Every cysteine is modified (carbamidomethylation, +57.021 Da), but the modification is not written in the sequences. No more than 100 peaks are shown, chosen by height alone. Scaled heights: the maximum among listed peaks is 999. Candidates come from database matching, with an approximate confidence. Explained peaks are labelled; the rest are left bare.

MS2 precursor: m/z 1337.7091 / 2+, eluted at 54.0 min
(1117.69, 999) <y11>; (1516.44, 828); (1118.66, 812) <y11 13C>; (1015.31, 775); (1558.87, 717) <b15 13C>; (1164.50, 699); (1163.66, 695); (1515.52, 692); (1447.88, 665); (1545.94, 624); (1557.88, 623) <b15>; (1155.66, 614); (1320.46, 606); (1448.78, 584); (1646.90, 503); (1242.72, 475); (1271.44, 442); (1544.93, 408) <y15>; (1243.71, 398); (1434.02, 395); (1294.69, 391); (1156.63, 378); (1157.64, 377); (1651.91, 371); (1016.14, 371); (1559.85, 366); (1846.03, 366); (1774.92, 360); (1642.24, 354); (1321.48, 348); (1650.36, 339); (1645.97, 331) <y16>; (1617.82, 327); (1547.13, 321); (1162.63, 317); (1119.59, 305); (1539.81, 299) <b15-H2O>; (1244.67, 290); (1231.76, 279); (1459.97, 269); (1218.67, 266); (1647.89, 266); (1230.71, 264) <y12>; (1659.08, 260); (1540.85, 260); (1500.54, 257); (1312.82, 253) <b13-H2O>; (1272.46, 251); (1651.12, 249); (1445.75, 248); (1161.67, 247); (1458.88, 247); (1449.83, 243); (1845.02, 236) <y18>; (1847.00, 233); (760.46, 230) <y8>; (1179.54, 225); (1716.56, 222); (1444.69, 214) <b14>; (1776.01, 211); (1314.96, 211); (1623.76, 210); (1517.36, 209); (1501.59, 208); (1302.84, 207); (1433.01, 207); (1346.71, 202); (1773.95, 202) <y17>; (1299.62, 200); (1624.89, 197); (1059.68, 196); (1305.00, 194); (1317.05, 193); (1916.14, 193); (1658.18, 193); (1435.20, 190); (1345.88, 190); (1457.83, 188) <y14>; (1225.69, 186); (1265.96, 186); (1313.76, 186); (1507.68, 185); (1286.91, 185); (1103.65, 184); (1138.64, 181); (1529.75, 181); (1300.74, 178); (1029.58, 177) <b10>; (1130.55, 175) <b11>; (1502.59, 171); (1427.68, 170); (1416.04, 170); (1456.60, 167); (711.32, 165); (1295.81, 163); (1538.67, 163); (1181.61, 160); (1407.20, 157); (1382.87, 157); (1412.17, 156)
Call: AKIELSGMAQTSINLPFITATADGPK
Estimated probability: 90%
Runners-up: none
PTMs: none
Chemical formula: C118H196N30O38S
Theoretical neutral mass: 2673.4048 Da
Explained intensity: 19%
Backbone bonds with an ion: 8 of 25
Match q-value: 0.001
Order not shown by the fragments: A1-M8, I13-N14, P16-I18, T19-K26

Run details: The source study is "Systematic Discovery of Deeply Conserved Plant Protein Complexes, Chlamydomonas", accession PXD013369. The sample was obtained from Chlamydomonas reinhardtii. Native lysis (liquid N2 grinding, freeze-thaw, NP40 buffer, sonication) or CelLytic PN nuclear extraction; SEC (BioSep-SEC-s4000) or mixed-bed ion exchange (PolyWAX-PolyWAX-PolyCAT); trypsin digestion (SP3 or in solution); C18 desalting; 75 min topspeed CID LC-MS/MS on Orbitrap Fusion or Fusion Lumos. Protein digestion was performed with trypsin. Dissociation method: CID. Expect fragment mass errors of up to 0.5 m/z.